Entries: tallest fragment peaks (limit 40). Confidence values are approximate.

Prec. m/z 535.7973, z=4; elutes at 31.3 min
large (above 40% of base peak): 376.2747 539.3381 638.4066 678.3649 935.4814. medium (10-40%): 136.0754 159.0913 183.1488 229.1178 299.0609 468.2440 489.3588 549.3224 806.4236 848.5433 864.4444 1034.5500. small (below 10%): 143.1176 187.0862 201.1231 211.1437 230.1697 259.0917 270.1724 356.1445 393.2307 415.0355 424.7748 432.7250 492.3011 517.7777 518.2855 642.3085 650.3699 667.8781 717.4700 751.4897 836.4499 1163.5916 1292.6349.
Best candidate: (tmt)-YVGEWAVEEPIVYK(tmt), 0.99
PTMs: a TMT 6/10/11-plex tag on the N-terminus and a TMT 6/10/11-plex tag on K14
Formula: C97[13C]8H156N18[15N]2O27
Backbone bonds with an ion: 13 of 13
Source protein: Calnexin-like protein (CTHT_0053590, G0SBH4)
Stretches of unproven order: none
What each peak is: imm. Y = 136.0754; imm. W = 159.0913; PI-CO internal = 183.1488; VE-CO internal = 201.1231; PI internal = 211.1437; VE internal = 229.1178; whole tag = 230.1697; EE internal = 259.0917; y2++ = 270.1724; EEP internal = 356.1445; y1 = 376.2747; b1 = 393.2307; y5++ = 424.7748; b2 = 492.3011; y2 = 539.3381; b3 = 549.3224; y3 = 638.4066; a4 = 650.3699; b4 = 678.3649; y4 = 751.4897; a5 = 836.4499; y5 = 848.5433; b5 = 864.4444; b6 = 935.4814; b7 = 1034.5500; b8 = 1163.5916; b9 = 1292.6349

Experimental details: Sample from Thermochaetoides thermophila. Sample details: strain: CGMCC 3.17990; material: mycelium; medium: CCM medium; time: 3 days growth; temperature: 30, 50 and 55 °C mixed in one TMT set; fraction: 16. Digestion of the proteins employed trypsin. The measurements used Q Exactive Plus as the mass spectrometer and HCD for fragmentation.